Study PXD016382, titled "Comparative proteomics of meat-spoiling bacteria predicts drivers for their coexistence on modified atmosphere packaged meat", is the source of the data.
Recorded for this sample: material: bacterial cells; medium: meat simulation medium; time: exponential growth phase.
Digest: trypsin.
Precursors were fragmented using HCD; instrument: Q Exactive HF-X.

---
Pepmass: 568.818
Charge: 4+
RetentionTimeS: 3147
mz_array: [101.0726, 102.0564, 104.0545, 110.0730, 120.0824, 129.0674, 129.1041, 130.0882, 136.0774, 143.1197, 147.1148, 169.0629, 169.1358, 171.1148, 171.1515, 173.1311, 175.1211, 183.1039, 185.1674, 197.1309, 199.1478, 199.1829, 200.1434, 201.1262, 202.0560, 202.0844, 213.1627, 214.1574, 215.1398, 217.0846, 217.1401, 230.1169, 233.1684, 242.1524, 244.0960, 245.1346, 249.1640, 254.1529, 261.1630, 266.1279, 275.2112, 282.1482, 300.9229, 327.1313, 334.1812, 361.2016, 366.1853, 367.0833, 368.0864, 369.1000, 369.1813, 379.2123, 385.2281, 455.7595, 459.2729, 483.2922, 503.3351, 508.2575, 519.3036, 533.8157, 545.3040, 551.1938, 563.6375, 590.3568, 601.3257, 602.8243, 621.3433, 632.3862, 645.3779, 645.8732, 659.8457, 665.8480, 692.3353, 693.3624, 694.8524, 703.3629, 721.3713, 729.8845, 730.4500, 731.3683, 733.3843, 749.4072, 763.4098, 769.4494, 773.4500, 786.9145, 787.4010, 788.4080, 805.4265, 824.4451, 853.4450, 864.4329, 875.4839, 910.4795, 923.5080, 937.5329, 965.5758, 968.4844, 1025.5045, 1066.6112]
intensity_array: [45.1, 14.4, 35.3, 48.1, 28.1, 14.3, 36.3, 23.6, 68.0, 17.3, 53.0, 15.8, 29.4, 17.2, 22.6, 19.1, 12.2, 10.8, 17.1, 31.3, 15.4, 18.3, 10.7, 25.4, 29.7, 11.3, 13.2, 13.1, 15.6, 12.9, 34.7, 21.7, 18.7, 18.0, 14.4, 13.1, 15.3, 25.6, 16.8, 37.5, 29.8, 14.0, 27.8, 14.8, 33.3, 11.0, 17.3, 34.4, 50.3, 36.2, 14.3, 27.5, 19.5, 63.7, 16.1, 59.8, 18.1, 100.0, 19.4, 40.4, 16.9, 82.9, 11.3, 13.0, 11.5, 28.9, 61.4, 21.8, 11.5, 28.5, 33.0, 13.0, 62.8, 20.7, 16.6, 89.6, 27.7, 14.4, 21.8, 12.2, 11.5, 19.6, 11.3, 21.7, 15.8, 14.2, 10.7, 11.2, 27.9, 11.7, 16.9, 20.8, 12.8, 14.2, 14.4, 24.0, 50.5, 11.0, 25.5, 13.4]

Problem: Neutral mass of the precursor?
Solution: Neutral mass: 2271.243 Da; formula: (m/z − 1.00728) × 4.

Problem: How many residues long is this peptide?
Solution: Peptide length = 20 residues.

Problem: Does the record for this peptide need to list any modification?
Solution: Modifications to report: none.

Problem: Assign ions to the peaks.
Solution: y1 at 147.1148, y5 at 519.3036, y6 at 632.3862, y7 at 769.4494, y7^2 at 385.2281, y9 at 965.5758, y9^2 at 483.2922, y10 at 1066.6112, y10^2 at 533.8157, y11^2 at 590.3568, b2 at 266.1279, b3 at 379.2123, b4 at 508.2575, b5 at 621.3433, b6 at 749.4072, b7 at 864.4329, y1-H2O at 129.1041, y1-NH3 at 130.0882, y12-H2O^2 at 645.3779, y12-NH3^2 at 645.8732, b3-H2O at 361.2016, internal LAG at 242.1524, immonium Q at 101.0726, immonium E at 102.0564, immonium M at 104.0545, immonium H at 110.0730

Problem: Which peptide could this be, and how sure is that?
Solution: HQIELQDTQLTPVHLAGMIK
Confidence: 0.99

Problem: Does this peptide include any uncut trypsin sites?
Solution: No.

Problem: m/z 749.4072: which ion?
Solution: Identity of m/z 749.4072: b6 - the first 6 residues (HQIELQ), charge 1+.

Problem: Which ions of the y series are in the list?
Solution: y1, y5, y6, y7, y9, y10 and y11.